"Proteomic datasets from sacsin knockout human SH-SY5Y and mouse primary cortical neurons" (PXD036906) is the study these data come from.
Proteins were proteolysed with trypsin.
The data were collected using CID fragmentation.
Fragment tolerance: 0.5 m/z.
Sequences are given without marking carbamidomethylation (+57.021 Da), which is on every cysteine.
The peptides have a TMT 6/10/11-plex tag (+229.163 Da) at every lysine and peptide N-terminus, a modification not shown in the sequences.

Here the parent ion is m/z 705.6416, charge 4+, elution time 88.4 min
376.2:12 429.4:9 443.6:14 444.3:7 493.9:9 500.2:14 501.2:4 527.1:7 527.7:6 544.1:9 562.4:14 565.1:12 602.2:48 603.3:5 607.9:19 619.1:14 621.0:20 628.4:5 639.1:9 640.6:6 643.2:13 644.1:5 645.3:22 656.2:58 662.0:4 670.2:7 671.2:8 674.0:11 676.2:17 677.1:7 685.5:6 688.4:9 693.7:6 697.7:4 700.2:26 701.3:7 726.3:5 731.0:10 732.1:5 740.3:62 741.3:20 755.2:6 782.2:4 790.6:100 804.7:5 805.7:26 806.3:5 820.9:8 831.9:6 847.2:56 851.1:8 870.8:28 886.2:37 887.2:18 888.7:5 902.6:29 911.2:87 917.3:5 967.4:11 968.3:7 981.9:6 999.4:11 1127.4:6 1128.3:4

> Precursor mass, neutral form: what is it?
In daltons, 2818.537, from (m/z − 1.00728) × 4.

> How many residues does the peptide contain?
It has 20 residues.

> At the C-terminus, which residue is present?
K = lysine.

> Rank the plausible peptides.
DAQVGWIQIVEDLHERVPEK (0.99)

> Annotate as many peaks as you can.
y1 = 376.2, y6²⁺ = 493.9, b3 = 544.1, y7²⁺ = 562.4, y12³⁺ = 565.1, y3 = 602.2, y3 M+1 = 603.3, b4 = 643.2, b4 M+1 = 644.1, y14³⁺ = 645.3, b10²⁺ = 670.2, b5 = 700.2, y11²⁺ = 790.6, y12²⁺ = 847.2, b6 = 886.2, b6 M+1 = 887.2, y13²⁺ = 911.2, b14²⁺ = 917.3, y14²⁺ = 967.4, b15²⁺ = 981.9, b7 = 999.4, b8 = 1127.4, b8 M+1 = 1128.3

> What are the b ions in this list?
b3, b4, b5, b6, b7, b8, b10, b14 and b15.

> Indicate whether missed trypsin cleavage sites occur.
Yes, 1; the enzyme did not cut after R16.

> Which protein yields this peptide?
Rab3 GTPase-activating protein non-catalytic subunit (Rab3gap2, Q8BMG7), residues 425 to 444.